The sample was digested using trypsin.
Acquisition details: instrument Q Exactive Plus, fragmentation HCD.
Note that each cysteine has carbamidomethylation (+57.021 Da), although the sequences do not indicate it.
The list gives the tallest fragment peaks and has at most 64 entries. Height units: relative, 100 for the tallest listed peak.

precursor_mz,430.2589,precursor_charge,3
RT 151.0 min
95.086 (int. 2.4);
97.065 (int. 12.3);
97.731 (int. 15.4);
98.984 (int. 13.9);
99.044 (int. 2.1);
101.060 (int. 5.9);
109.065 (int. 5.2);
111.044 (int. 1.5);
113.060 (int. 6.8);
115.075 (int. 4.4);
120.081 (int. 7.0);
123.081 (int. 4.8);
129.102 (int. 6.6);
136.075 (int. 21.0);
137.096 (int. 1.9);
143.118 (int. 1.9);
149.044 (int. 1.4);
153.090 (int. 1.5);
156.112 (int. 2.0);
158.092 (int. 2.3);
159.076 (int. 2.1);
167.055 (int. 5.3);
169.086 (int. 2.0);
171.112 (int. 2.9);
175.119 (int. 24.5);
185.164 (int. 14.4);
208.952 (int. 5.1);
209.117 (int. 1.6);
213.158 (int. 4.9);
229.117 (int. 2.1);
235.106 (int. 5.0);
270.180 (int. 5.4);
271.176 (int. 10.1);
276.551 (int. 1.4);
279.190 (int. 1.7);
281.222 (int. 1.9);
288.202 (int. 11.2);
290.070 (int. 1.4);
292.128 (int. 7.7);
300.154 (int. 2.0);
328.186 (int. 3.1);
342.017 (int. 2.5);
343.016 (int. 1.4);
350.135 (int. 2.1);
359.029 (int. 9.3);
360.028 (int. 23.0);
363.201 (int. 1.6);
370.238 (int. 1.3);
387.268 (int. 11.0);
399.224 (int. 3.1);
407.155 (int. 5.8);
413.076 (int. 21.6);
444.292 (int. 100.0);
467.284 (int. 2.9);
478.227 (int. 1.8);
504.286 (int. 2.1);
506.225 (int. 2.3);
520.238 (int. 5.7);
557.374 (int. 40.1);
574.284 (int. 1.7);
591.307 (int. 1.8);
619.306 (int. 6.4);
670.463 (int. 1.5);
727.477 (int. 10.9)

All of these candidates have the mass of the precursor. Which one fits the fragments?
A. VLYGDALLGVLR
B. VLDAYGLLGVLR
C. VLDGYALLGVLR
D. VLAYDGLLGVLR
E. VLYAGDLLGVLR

Result: B, VLDAYGLLGVLR.

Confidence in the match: confident, 99%
Marked peaks: 136.075 Y immonium | 143.118 int. GL-CO | 158.092 y1-NH3+ | 171.112 int. GL | 175.119 y1+ | 185.164 a2+ | 213.158 b2+ | 229.117 int. LD | 235.106 int. AY | 270.180 int. LGV | 271.176 y2-NH3+ | 279.190 y5++ | 288.202 y2+ | 292.128 int. AYG | 300.154 int. LDA | 328.186 b3+ | 350.135 int. DAY | 370.238 y3-NH3+ | 387.268 y3+ | 399.224 b4+ | 407.155 int. DAYG | 444.292 y4+ | 557.374 y5+ | 591.307 a6+ | 619.306 b6+ | 670.463 y6+ | 727.477 y7+